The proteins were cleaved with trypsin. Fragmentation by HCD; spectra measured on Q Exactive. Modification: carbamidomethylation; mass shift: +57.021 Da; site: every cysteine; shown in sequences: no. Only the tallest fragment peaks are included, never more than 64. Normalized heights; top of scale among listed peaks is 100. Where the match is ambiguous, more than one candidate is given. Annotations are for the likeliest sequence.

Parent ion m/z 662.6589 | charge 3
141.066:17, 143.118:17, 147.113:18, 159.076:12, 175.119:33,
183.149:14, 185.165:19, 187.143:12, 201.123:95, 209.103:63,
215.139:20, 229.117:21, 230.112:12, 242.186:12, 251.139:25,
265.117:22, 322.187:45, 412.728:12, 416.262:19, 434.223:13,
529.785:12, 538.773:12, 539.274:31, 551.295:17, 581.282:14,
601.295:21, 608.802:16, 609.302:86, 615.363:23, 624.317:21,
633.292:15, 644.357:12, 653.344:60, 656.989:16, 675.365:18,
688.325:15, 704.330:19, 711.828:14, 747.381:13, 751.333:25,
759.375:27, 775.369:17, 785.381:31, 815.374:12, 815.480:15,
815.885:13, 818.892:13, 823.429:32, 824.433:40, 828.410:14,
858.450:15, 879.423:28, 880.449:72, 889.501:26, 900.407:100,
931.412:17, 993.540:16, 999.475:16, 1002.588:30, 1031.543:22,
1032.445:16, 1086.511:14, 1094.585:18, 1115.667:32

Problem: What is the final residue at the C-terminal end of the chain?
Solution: Lysine, i.e. K.

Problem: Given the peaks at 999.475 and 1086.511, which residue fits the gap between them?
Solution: The difference is 87.036, which corresponds to serine (S), residue mass 87.032.

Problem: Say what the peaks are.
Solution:
147.113	y1 +K
434.223	y4 +GTE
785.381	y7 +GFF
900.407	y8 +N[Deamidated]
999.475	y9 +V
1086.511	y10 +S
751.333	y14(2+)
815.374	y15(2+) +K
879.423	y16(2+) +K
624.317	y17(3+) +L
229.117	b2 +DL
601.295	b11(2+)
209.103	y4-NH3(2+)
201.123	a2

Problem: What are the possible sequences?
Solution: DLKKPGTCSVN[Deamidated]GFFGTEK - high